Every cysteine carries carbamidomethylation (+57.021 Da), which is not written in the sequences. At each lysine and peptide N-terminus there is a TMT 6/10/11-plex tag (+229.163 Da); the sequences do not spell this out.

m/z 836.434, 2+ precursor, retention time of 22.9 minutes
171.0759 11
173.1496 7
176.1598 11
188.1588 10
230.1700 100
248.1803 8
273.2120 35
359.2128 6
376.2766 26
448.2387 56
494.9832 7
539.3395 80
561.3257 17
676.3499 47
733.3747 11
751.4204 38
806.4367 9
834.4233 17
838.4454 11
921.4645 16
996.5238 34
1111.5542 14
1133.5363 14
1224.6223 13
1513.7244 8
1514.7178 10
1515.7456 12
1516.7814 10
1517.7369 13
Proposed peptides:
1) W[Dioxidation]LDGTSPDYK (probable, 90%)
Modifications: dioxidation on W1
Molecular formula: C70[13C]8H116N14[15N]2O24
Bonds covered: 8 of 9
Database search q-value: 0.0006
Source protein: Collectin-12 (COLEC12, Q5KU26)
Protein positions: 679-688
Neutral mass: 1670.853 Da
Residues the ladder does not order: P7-D8
Peak identities: 230.17 [cleaved tag] | 539.34 [y2] | 448.24 [b1] | 676.35 [b3] | 751.42 [y4] | 996.52 [y7] | 376.28 [y1] | 561.33 [b2] | 834.42 [b5] | 921.46 [b6] | 1133.54 [b8] | 1111.55 [y8] | 1224.62 [y9] | 733.37 [b4] | 838.45 [y5]

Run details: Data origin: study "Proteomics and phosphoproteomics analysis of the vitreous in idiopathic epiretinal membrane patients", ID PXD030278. Source species: Homo sapiens. Experimental condition: material: vitreous humor. Proteins were proteolysed with trypsin. Tandem mass spectra were obtained on Orbitrap Exploris 480 by means of HCD fragmentation.